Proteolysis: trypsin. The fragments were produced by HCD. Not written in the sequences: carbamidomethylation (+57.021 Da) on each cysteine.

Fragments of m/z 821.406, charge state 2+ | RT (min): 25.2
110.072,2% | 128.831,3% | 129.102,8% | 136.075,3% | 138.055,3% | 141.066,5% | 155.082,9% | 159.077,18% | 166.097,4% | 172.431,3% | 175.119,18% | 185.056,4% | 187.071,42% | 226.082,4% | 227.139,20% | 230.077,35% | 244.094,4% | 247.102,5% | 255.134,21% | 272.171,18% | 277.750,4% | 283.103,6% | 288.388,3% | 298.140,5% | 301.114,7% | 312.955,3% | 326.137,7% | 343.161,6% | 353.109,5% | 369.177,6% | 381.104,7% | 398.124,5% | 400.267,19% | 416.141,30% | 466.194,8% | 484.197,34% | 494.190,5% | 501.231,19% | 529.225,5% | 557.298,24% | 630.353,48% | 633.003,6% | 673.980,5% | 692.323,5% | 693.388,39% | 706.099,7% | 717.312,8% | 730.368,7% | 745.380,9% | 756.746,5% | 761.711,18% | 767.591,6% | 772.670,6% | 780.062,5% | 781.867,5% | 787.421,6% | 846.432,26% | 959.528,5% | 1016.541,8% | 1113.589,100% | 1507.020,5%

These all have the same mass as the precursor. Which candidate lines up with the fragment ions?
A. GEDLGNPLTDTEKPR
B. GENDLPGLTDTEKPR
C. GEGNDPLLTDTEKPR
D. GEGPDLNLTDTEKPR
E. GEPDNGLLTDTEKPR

Option B: GENDLPGLTDTEKPR. Matching b and y ions: 8 for A, 13 for B, 9 for C, 9 for D and 8 for E.

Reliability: almost certain
Assigned peaks: 155.082 -> internal-PG, 159.077 -> a2, 175.119 -> y1, 187.071 -> b2, 226.082 -> internal-EN-18, 230.077 -> internal-ND, 244.094 -> internal-EN, 272.171 -> y2, 283.103 -> b3-18, 301.114 -> b3, 343.161 -> internal-NDL, 400.267 -> y3, 416.141 -> b4, 501.231 -> a5, 529.225 -> b5, 557.298 -> y10^2, 630.353 -> y5, 745.380 -> y6, 846.432 -> y7, 1016.541 -> y9, 1113.589 -> y10